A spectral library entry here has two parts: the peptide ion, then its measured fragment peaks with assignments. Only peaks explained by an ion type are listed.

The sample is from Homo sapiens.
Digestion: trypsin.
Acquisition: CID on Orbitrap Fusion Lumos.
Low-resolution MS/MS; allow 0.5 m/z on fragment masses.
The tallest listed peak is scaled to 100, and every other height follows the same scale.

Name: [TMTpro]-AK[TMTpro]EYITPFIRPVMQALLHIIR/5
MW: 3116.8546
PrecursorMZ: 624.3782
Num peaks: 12
270.16 25 y4++
401.71 32 y3
538.75 100 y4
539.84 27 y4 13C
551.06 48 b4++
651.72 61 y5
652.80 22 y5 13C
658.39 60 b6++
764.68 17 y6
861.33 88 b17+++
902.88 93 y15++
953.39 30 y16++
Estimated probability: 0.99